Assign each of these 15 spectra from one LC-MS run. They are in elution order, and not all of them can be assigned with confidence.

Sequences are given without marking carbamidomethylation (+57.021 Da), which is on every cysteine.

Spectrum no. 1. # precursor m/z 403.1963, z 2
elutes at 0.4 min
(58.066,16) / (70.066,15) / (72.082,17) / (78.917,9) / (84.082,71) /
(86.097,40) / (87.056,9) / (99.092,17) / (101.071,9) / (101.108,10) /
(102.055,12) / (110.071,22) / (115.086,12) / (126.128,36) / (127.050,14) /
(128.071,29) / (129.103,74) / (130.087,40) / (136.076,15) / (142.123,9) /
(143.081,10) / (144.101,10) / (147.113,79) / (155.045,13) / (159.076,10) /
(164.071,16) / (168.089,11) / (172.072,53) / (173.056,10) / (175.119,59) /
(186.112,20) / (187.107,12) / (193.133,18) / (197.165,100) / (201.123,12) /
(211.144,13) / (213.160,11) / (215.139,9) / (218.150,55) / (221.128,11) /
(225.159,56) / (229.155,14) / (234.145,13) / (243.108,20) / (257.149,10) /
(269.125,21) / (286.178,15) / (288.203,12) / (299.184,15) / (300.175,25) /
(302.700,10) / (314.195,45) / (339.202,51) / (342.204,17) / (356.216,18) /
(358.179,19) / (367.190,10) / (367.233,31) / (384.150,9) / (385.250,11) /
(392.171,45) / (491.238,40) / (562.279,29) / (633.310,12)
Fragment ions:
y1 +R 175.119
y3 +GC 392.171
y4 +V 491.238
y5 +A 562.279
y6 +A 633.310
b2 +GN 172.072
b3 +A 243.108
b2-NH3 155.045
immonium V 72.082
immonium N 87.056
Match: GNAAVGCR via the M+1 peak, 99%
Elemental formula: C30H53N13O11S; Observed mass: 804.378 Da (M+1 peak)

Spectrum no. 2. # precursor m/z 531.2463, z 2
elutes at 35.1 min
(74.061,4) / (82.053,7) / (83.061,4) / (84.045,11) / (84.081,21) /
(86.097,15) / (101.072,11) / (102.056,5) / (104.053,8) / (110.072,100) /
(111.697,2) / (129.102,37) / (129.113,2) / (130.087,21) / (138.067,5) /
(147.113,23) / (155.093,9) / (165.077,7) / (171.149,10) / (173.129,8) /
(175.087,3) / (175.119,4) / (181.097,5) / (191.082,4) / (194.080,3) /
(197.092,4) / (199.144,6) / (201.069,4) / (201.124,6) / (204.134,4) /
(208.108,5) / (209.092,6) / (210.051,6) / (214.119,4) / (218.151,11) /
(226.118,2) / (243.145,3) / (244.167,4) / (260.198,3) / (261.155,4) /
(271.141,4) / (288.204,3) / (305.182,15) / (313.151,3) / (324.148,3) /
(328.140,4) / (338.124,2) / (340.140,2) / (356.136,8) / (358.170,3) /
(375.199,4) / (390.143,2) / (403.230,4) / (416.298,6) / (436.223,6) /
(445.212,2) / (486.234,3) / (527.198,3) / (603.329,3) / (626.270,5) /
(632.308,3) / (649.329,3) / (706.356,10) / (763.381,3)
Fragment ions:
y1 +K 147.113
y2 +A 218.151
y3 +S 305.182
y4 +M 436.223
y7 +GGV 649.329
y8 +G 706.356
b2 +HW[Dioxidation] 356.136
b5 +GGG 527.198
b6 +V 626.270
y1-H2O 129.102
y1-NH3 130.087
y2-NH3 201.124
y7-NH3 632.308
b2-H2O 338.124
a2 328.140
internal GGV 214.119
internal GGGV 271.141
internal W[Dioxidation]GGG 390.143
immonium K-NH3 84.081
immonium M 104.053
immonium H 110.072
Match: HW[Dioxidation]GGGVMSAK, 90%
Elemental formula: C45H68N14O14S; Precursor mass error: +1.9 ppm; Observed mass: 1060.478 Da

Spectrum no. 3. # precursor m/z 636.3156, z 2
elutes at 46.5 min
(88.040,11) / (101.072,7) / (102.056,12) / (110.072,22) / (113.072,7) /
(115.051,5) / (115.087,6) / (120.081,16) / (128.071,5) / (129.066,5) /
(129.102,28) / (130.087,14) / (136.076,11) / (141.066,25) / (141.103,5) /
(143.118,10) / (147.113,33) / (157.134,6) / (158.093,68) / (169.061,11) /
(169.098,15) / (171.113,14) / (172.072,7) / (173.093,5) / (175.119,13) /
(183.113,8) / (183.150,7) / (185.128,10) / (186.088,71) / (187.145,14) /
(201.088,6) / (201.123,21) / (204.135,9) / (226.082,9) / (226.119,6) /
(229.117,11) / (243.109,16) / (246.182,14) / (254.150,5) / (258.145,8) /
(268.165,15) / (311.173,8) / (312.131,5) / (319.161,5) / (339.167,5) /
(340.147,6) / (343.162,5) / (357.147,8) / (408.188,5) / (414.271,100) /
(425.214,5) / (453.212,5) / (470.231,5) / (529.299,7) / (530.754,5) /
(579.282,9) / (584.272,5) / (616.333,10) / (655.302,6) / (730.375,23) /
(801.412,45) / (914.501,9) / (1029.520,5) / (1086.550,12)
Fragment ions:
y1 +K 147.113
y2 +V 246.182
y4 +PA 414.271
y5 +D 529.299
y6 +S 616.333
y7 +N 730.375
y8 +A 801.412
y9 +L 914.501
y10 +N[Deamidated] 1029.520
y11 +G 1086.550
b2 +NA 186.088
b3 +G 243.109
y1-H2O 129.102
y1-NH3 130.087
b2-NH3 169.061
b3-NH3 226.082
b5-H2O 453.212
a2 158.093
internal AG-CO 101.072
internal AG 129.066
internal PA-CO 141.103
internal AV-CO 143.118
internal LA-CO 157.134
internal PA 169.098
internal AV 171.113
internal LA 185.128
internal N[Deamidated]L-CO 201.123
internal N[Deamidated]L 229.117
internal PAV 268.165
immonium D 88.040
Match: NAGN[Deamidated]LANSDPAVK, 99%
Elemental formula: C52H86N16O21; Precursor mass error: +1.0 ppm; Observed mass: 1270.617 Da

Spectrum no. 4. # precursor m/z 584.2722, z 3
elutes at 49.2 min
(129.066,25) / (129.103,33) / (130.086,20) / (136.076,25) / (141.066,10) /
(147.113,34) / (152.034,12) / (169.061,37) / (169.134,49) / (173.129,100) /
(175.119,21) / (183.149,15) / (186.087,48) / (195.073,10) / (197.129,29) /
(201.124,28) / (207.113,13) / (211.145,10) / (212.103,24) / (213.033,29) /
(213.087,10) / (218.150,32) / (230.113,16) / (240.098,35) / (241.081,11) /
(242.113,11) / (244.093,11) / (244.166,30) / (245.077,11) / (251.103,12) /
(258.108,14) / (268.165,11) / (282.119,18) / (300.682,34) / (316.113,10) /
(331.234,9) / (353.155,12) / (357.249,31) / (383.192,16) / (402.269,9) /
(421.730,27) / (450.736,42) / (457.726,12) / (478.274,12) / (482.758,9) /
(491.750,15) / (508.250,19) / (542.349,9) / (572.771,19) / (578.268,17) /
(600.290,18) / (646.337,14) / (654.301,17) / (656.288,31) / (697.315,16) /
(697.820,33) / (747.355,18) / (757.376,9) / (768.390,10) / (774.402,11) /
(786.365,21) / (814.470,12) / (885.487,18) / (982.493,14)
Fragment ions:
y1 +K 147.113
y2 +A 218.150
y3 +I 331.234
y4 +A 402.269
y6 +DE 646.337
y7 +Q 774.402
b2 +SL 201.124
y1-H2O 129.103
y1-NH3 130.086
y7-NH3 757.376
b6-CH4SO 656.288
a2 173.129
precursor-NH3+++ 578.268
internal DEA 316.113
Match: SLQDEM[Oxidation]QQQDEAIAK via the M+1 peak, 99%
Elemental formula: C70H116N20O30S; Observed mass: 1749.795 Da (M+1 peak)

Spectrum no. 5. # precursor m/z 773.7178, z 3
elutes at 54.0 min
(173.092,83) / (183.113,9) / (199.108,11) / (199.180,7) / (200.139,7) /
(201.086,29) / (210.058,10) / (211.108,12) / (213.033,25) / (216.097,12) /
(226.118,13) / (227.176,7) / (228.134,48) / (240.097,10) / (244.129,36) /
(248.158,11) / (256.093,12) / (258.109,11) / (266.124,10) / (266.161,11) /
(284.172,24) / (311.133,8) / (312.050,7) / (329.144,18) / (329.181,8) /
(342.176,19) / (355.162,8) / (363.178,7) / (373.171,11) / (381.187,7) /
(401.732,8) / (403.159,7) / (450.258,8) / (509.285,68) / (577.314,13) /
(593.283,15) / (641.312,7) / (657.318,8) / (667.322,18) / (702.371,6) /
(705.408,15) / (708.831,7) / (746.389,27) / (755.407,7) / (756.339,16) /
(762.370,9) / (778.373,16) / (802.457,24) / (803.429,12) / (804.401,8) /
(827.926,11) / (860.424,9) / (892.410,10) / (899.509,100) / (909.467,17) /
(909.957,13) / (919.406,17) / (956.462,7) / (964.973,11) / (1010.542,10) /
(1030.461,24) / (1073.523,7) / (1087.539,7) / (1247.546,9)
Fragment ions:
y2 +HK 284.172
y4 +PQ 509.285
y6 +PV 705.408
y7 +P 802.457
y7++ 401.732
y8 +P 899.509
y8++ 450.258
y13++ 746.389
y14++ +Y 827.926
y18++ 1073.523
b2 +TA 173.092
b3 +A 244.129
b4 +E 373.171
y2-H2O 266.161
y9-NH3 1010.542
y16-NH3++ 964.973
b3-H2O 226.118
b4-H2O 355.162
internal AE 201.086
internal EQ-H2O 240.097
internal EQ 258.109
internal QH 266.124
internal AEQ-H2O 311.133
internal AEQ 329.144
internal HQP 363.178
Match: TAAEQYYAQQHQPPPVPQHK via the M+1 peak, 99%
Elemental formula: C104H152N30O31; Observed mass: 2318.132 Da (M+1 peak)

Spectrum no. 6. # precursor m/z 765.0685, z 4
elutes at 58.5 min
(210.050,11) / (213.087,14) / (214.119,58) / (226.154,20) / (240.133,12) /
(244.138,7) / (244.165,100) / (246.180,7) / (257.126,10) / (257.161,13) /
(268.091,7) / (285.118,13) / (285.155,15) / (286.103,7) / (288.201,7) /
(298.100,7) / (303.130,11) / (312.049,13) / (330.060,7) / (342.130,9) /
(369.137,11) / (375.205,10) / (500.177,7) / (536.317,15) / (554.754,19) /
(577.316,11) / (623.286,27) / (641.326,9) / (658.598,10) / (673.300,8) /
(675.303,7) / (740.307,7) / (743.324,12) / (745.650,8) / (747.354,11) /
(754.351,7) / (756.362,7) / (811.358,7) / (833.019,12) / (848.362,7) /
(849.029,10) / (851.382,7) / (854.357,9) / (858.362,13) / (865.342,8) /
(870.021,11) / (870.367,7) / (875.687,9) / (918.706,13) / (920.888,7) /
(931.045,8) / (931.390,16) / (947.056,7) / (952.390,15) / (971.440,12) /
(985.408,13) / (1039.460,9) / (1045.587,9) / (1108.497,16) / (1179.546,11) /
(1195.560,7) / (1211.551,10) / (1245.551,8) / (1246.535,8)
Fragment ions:
y2 +PK 244.165
y3 +M 375.205
y6 +HCA 743.324
y7 +D 858.362
y8 +L 971.440
y9 +H 1108.497
y9++ 554.754
y10 +H 1245.551
y10++ 623.286
y12++ +YV 754.351
y15++ +M[Oxidation]AD 920.888
y16++ +E 985.408
y18+++ +HQ 745.650
y21+++ +ETC 875.687
y22+++ +E 918.706
y23+++ +T 952.390
b3 +SNT 303.130
y2-H2O 226.154
b3-H2O 285.118
b3-NH3 286.103
Match: SNTEETCHQEM[Oxidation]ADYVHHLDHCAMPK via the M+1 peak, 98%
Elemental formula: C124H186N38O45S4; Observed mass: 3056.245 Da (M+1 peak)

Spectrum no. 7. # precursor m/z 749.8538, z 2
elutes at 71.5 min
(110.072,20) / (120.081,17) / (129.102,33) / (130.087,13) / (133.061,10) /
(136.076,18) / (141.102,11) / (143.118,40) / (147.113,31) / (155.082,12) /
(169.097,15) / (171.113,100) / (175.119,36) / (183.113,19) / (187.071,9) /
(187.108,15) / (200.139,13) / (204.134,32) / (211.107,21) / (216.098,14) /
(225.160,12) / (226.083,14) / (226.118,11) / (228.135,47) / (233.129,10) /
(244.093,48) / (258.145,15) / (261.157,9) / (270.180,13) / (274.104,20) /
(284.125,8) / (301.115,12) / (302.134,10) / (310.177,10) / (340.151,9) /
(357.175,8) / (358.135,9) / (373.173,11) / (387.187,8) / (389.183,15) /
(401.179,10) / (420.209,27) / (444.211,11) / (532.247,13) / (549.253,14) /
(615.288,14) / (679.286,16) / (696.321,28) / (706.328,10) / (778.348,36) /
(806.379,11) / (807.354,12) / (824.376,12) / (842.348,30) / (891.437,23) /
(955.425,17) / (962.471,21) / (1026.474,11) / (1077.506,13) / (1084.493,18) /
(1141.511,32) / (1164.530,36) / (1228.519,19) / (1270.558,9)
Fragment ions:
y1 +R 175.119
y4 +NNE 532.247
y5 +M[Oxidation] 679.286
y6 +Y 842.348
y7 +L 955.425
y8 +A 1026.474
y9 +D 1141.511
y10 +S 1228.519
b2 +VA 171.113
b3 +V 270.180
y3-NH3 401.179
y5-CH4SO 615.288
y6-CH4SO 778.348
y7-CH4SO 891.437
y8-CH4SO 962.471
y10-CH4SO 1164.530
a2 143.118
internal AVS 258.145
internal SDA 274.104
internal VSD-H2O 284.125
internal VSD 302.134
internal NNE 358.135
internal AVSD 373.173
internal SDAL 387.187
immonium Y 136.076
Match: VAVSDALYM[Oxidation]NNER via the M+1 peak, 99%
Elemental formula: C62H100N18O23S; Observed mass: 1497.693 Da (M+1 peak)

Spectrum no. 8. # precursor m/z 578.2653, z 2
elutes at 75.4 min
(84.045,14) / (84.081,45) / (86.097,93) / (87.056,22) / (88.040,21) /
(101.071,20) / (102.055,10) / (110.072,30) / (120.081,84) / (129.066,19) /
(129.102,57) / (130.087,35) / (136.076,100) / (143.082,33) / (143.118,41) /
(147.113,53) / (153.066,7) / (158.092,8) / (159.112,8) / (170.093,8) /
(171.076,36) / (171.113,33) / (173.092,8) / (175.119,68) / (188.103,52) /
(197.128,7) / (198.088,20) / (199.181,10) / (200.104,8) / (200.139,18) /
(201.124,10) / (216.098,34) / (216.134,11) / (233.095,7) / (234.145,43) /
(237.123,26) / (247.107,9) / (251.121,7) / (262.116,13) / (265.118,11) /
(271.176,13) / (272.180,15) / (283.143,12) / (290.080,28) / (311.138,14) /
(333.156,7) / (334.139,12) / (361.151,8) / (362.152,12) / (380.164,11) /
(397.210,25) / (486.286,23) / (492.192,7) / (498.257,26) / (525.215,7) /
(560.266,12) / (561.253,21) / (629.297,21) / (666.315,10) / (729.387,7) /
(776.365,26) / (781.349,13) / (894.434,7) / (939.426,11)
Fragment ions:
y1 +K 147.113
y2 +S 234.145
y3 +Y 397.210
y4 +T 498.257
y5 +M 629.297
y6 +F 776.365
y7 +Y 939.426
b2 +NT 216.098
y1-H2O 129.102
y1-NH3 130.087
y2-H2O 216.134
b2-H2O 198.088
b3-H2O 361.151
a1 87.056
a2 188.103
internal FMT-H2O 362.152
internal FMT 380.164
immonium K-NH3 84.081
immonium F 120.081
immonium Y 136.076
Match: NTYFMTYSK via the M+1 peak, 99%
Elemental formula: C53H75N11O16S; Observed mass: 1154.516 Da (M+1 peak)

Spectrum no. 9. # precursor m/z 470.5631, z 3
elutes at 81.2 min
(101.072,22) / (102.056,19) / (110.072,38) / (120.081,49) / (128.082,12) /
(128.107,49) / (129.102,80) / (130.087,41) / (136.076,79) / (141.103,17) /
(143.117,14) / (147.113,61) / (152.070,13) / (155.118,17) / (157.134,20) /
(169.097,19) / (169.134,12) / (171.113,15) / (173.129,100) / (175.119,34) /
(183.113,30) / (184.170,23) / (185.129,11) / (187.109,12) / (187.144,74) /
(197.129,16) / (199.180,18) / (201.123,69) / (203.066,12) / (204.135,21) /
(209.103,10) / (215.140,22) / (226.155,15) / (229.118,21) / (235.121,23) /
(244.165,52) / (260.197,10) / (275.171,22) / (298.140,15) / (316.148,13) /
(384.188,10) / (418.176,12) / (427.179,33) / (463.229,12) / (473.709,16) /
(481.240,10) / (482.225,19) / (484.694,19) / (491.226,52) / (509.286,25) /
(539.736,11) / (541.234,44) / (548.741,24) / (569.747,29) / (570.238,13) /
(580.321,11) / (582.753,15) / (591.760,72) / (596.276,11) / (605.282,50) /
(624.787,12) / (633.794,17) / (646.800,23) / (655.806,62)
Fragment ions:
y1 +K 147.113
y2 +G 204.135
y3 +A 275.171
y5 +PH 509.286
y6 +A 580.321
y10++ 548.741
y11++ +L 605.282
y12++ +T 655.806
b2 +VT 201.123
y1-H2O 129.102
y1-NH3 130.087
y2-NH3 187.109
y10-H2O++ 539.736
y11-H2O++ 596.276
y12-H2O++ 646.800
b2-H2O 183.113
a2 173.129
immonium H 110.072
immonium Y 136.076
Match: VTLDSLYAPHAGK with a calcium ion in place of two protons (+37.947 Da) (unlocalised), 90%
Observed mass: 1408.667 Da

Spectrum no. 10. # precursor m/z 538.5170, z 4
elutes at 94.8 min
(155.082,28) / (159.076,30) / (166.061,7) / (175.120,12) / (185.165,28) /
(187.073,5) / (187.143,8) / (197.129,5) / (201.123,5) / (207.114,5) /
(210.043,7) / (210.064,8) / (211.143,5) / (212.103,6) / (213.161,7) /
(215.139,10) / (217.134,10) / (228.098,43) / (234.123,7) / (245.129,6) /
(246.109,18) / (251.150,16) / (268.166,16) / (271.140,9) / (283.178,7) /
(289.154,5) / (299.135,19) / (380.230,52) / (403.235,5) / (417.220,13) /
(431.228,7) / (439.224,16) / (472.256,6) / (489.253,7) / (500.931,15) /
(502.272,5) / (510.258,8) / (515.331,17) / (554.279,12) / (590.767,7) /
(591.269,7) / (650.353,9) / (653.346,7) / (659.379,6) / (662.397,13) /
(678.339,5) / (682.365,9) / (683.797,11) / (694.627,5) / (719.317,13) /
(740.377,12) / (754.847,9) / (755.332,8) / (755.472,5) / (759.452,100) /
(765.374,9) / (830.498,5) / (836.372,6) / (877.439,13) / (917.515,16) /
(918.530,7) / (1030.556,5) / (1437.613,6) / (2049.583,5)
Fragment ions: no ion series assigned
Match: not identified
Observed mass: 2150.039 Da

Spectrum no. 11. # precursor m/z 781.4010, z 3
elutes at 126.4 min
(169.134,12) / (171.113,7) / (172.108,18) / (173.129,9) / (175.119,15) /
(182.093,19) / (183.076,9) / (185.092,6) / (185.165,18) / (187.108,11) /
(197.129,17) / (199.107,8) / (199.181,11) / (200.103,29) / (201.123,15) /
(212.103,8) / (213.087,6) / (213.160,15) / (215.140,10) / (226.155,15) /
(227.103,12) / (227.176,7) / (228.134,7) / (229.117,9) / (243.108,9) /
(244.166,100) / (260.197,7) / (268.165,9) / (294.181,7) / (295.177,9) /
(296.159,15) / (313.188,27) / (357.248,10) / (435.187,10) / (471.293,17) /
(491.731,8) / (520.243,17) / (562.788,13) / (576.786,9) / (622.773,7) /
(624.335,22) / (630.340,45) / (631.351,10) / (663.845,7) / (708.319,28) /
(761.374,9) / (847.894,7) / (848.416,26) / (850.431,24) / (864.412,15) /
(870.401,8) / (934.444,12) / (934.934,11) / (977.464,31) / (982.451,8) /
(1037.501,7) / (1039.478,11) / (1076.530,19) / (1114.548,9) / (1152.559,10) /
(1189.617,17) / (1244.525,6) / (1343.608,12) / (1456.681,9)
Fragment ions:
y1 +R 175.119
y5 630.340
y6 +M 761.374
y7 +S 848.416
y8 +E 977.464
y9 +V 1076.530
y10 +I 1189.617
y17++ 1037.501
y19++ +GP 1114.548
b2 +LG 171.113
b3 +P 268.165
b9 1039.478
b9++ 520.243
b10 +I 1152.559
b10++ 576.786
y14-NH3++ 850.431
b11-H2O++ 624.335
b15-NH3++ 847.894
Match: LGPNENEREIIVESMPVQMR via the M+1 peak, 90%
Elemental formula: C98H165N29O33S2; Observed mass: 2341.181 Da (M+1 peak)

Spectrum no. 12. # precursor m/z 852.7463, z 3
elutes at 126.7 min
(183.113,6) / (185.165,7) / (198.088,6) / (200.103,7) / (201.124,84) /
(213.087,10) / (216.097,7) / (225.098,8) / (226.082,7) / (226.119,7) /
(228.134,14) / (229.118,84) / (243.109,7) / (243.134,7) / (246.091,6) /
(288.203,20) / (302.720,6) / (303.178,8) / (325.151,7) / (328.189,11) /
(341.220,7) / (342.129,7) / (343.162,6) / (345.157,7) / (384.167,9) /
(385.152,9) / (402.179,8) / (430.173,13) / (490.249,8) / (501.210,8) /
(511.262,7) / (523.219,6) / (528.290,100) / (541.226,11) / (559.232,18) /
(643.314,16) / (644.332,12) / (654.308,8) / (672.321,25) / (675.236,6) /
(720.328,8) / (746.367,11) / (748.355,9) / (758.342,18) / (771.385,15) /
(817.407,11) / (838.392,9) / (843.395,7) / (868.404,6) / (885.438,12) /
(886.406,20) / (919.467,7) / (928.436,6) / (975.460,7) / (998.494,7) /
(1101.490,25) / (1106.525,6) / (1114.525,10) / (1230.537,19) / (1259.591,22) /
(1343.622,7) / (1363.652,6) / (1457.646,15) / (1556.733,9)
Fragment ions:
y2 +QR 303.178
y4 +PQ 528.290
y5 +D 643.314
y6 +D 758.342
y9 +SQQ 1101.490
y10 +E 1230.537
y11 +L 1343.622
y11++ 672.321
y12 +N 1457.646
y13 +V 1556.733
y20++ 1114.525
b2 +DL 229.118
b3 +V 328.189
b9 886.406
y4-NH3 511.262
y12-H2O++ 720.328
b9-H2O 868.404
a2 201.124
internal SQ-H2O 198.088
internal DP 213.087
internal SQ 216.097
internal PQ 226.119
internal NL 228.134
internal EI 243.134
internal PGST 343.162
internal PGSTSE 559.232
Match: DLVPGSTSEIVNLESQQDDPQQR via the M+1 peak, 99%
Elemental formula: C105H171N31O43; Observed mass: 2555.217 Da (M+1 peak)

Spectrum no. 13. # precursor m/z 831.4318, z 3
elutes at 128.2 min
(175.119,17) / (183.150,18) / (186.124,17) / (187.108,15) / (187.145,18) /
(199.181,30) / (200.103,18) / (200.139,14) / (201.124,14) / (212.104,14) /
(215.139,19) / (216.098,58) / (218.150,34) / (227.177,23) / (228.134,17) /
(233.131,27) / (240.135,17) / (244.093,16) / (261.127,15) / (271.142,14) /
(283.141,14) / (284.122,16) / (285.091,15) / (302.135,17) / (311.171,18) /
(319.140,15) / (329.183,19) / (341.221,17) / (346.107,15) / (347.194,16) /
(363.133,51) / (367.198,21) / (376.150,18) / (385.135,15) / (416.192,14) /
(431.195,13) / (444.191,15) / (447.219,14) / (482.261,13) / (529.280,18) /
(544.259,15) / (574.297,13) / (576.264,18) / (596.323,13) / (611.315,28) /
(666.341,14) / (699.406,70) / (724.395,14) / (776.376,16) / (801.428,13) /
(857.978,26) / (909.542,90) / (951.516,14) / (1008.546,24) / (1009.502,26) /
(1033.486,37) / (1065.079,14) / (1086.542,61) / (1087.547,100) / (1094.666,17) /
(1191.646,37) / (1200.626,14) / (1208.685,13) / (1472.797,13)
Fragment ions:
y2 +AK 218.150
y3 +E 347.194
y7 699.406
y9 +PI 909.542
y11 +GK 1094.666
y12 +N 1208.685
y14 +TY 1472.797
y15++ +E 801.428
y16++ +I 857.978
y19++ +DSV 1008.546
y20++ +I 1065.079
b2 +TN 216.098
b3 +M[Oxidation] 363.133
y2-H2O 200.139
y2-NH3 201.124
y3-H2O 329.183
b3-NH3 346.107
internal PAA 240.135
internal DSV-H2O 284.122
internal DSV 302.135
internal PAAIE 482.261
Match: TNM[Oxidation]IDSVIETYNGKPIPAAIEAK via the M+1 peak, 99%
Elemental formula: C109H179N27O37S; Observed mass: 2491.274 Da (M+1 peak)

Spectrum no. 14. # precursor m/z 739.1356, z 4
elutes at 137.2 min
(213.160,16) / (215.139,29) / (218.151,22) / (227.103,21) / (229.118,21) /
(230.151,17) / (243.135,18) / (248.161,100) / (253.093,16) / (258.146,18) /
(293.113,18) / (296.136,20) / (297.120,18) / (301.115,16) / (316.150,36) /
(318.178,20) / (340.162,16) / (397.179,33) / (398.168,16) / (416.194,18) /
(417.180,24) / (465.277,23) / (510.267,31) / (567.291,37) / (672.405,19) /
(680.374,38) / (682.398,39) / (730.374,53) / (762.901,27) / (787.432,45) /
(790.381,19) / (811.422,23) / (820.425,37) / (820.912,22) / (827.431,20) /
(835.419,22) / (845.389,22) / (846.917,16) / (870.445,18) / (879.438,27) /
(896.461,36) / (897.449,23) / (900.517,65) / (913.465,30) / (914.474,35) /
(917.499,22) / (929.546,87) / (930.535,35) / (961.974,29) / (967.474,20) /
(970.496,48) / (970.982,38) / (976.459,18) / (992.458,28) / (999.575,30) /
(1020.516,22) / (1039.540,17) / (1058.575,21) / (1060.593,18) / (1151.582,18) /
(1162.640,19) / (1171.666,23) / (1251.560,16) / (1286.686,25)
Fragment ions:
y2 +TK 248.161
y8 929.546
y8++ 465.277
y9 +E 1058.575
y10 +L 1171.666
y11 +D 1286.686
y13++ +TH 762.901
y14++ +D 820.425
y16++ +SV 913.465
y17++ +N 970.496
b3 +TTH 340.162
b4 +G 397.179
b5 +I 510.267
b6 +G 567.291
b7 +L 680.374
b8 +F 827.431
b9 +S 914.474
y2-H2O 230.151
y14-H2O++ 811.422
y17-NH3++ 961.974
b9-H2O 896.461
internal LE-CO 215.139
internal EP 227.103
internal DL 229.118
internal LE 243.135
internal HD 253.093
internal THG 296.136
internal VDT 316.150
Match: TTHGIGLFSVNSVDTHDLEPSIRLDTK via the M+1 peak, 90%; or TTHGIGLFSVN[Deamidated]SVDTHDLEPSIRLDTK, 5%
The 1 Da shift has two readings: isotope or deamidation.
Elemental formula: C128H206N36O44; Observed mass: 2952.513 Da (M+1 peak)

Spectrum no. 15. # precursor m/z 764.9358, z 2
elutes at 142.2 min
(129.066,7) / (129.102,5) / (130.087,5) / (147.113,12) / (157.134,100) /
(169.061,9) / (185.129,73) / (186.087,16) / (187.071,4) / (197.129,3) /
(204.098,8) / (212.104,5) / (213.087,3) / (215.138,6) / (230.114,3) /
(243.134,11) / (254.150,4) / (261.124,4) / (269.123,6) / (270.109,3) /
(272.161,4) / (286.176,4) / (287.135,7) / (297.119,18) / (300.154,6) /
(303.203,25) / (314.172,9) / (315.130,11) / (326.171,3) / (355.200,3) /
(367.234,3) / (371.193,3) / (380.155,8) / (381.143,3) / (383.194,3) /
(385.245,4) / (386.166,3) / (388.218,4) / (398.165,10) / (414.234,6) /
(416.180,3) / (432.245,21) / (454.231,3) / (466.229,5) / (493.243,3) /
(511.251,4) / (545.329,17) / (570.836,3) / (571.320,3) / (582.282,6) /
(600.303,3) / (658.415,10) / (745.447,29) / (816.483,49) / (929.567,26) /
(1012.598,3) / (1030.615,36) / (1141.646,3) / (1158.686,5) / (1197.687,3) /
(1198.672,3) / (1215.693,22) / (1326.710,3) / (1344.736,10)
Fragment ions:
y1 +K 147.113
y3 +GV 303.203
y4 +E 432.245
y5 +L 545.329
y6 +L 658.415
y7 +S 745.447
y8 +A 816.483
y9 +L 929.567
y10 +T 1030.615
y12 +GQ 1215.693
y13 +E 1344.736
b2 +AL 185.129
b3 +E 314.172
b4 +G 371.193
b6 +QT 600.303
y1-H2O 129.102
y1-NH3 130.087
y4-H2O 414.234
y10-H2O 1012.598
y11-NH3 1141.646
y11-H2O++ 570.836
y12-H2O 1197.687
y12-NH3 1198.672
a2 157.134
a3 286.176
internal EG-H2O 169.061
internal GQ 186.087
internal EG 187.071
internal TL-H2O 197.129
internal QT-H2O 212.104
internal TL 215.138
internal QT 230.114
internal LE 243.134
internal LAS-H2O 254.150
internal GQT-H2O 269.123
internal LAS 272.161
internal GQT 287.135
internal EGQ-H2O 297.119
internal LEG 300.154
internal EGQ 315.130
internal LASL 385.245
internal EGQT 416.180
Match: ALEGQTLASLLEGVK, 99%
Elemental formula: C67H117N17O23; Precursor mass error: +4.1 ppm; Observed mass: 1527.857 Da

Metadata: The study's record names Caenorhabditis elegans and Homo sapiens. Peptides were generated by digestion with trypsin. Fragmentation: HCD; instrument: Q Exactive HF.